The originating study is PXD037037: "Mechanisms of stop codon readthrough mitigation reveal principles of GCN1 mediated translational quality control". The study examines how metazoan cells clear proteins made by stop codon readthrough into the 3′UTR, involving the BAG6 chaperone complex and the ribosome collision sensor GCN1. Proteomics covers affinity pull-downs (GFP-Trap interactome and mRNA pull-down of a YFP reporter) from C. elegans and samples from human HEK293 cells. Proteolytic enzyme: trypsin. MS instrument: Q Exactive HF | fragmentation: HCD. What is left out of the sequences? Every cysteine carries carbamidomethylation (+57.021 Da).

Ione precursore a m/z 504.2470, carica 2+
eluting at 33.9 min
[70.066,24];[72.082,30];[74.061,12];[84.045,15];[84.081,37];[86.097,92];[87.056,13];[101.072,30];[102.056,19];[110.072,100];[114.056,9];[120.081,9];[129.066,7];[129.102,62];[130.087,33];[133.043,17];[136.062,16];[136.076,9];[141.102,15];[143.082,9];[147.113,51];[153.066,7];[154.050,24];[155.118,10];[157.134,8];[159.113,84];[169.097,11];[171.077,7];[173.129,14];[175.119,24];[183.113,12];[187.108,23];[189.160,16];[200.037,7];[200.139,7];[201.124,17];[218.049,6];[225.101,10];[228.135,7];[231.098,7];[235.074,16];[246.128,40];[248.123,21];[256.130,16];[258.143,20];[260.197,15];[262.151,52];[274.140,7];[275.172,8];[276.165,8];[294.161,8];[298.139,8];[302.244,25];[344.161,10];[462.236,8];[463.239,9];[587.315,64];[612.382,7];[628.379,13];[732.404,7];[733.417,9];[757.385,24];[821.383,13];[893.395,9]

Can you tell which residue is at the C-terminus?
That is arginine (R).

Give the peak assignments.
175.119 -> y1 | 262.151 -> y2 | 587.315 -> y5 | 294.161 -> y5++ | 821.383 -> y7 | 187.108 -> b2 | 274.140 -> b3 | 757.385 -> y7-CH4SO | 169.097 -> b2-H2O | 256.130 -> b3-H2O | 159.113 -> a2 | 70.066 -> Imm-P | 72.082 -> Imm-V | 86.097 -> Imm-L/I

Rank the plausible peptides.
* SVSM(ox)PLDSR (confident)

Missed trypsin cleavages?
Zero missed sites.

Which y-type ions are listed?
y1, y2, y5 and y7.

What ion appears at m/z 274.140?
m/z 274.140 is due to b3, that is, the first 3 residues (SVS), charge 1+.

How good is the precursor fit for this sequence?
The calculated value is m/z 504.2449, and the resulting error is +4.1 ppm.